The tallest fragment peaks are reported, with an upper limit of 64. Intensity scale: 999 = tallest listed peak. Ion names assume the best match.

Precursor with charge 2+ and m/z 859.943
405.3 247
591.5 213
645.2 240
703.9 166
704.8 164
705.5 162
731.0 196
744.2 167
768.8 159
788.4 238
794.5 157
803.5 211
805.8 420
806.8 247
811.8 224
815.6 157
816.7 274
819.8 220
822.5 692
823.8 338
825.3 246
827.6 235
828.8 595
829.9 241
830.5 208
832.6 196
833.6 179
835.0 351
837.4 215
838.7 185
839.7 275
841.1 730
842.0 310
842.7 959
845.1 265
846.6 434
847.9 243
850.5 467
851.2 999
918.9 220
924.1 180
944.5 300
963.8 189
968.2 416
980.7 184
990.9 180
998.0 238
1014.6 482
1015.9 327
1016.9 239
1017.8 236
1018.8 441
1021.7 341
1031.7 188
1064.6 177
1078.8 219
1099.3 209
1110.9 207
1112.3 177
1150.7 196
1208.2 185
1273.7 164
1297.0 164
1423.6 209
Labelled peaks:
- y3 +DDR, 405.3
- y5 +SV, 591.5
- b7, 788.4
- y7 or y14++, 803.5
- precursor-H2O++, 851.2
Proposed peptide: LGQTLQM(+15.99)QVLSVDDR
Estimated confidence: 90%
Modifications: oxidation on M7 | Elemental formula: C71H123N21O26S | Theoretical neutral mass: 1717.8669 Da | Protein match: Importin N-terminal domain-containing protein (SELMODRAFT_158150, D8STL4) | Residues: 562-576 | Measured neutral mass: 1717.871 Da | Order taken from the database: L1-M7, Q8-L10, S11-V12, D13-R15

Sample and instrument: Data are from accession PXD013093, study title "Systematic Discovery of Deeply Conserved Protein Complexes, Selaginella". Organism of origin: Selaginella moellendorffii. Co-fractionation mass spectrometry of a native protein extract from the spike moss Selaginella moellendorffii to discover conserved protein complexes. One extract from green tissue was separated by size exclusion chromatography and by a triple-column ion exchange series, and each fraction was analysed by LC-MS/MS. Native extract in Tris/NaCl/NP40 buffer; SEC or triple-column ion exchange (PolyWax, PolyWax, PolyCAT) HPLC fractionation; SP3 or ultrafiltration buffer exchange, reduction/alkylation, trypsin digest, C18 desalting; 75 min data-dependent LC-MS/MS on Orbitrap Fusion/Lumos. Experimental condition: run type: fraction series; material: green tissue; extract: native protein extract, size exclusion chromatography; fraction: SEC fraction 03. The peptides come from proteins digested with trypsin. Data acquired on Orbitrap Fusion Lumos. Fragment m/z values are accurate only to about 0.5.